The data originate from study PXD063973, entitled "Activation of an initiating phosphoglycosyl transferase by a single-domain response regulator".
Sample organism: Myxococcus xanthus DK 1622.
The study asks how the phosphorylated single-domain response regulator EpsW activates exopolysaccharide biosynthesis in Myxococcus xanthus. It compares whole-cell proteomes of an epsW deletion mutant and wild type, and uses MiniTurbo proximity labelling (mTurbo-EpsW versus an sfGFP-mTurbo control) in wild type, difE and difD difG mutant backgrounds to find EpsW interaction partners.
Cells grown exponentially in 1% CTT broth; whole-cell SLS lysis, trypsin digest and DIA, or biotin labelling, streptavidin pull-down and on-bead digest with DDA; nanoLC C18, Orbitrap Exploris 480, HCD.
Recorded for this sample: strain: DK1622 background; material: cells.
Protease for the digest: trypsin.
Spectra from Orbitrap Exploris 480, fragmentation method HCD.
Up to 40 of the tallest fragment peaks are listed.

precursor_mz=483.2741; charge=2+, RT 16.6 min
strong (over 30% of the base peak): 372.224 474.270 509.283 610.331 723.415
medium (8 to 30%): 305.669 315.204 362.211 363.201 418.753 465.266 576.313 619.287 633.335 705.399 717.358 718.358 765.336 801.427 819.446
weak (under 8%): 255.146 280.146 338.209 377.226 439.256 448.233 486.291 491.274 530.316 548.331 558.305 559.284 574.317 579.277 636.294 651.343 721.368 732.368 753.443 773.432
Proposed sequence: ELLTHGPAK
Probability: 0.99
Molecular formula: C43H72N12O13
Precursor error: -0.6 ppm
Bond coverage: 6 of 8
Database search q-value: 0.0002
Species: Myxococcus xanthus
Neutral mass: 964.534 Da
Residues whose order the peaks leave open: P7-K9
Fragment matches: y3+ (315.204), y4+ (372.224), y5+ (509.283), y5++ (255.146), y6+ (610.331), y6++ (305.669), y7+ (723.415), y7++ (362.211), y8++ (418.753), b6+ (651.343), y7-H2O+ (705.399), b3-H2O+ (338.209), b4-H2O+ (439.256), b5-H2O+ (576.313), b6-H2O+ (633.335), b8-H2O+ (801.427), p-H2O++ (474.270)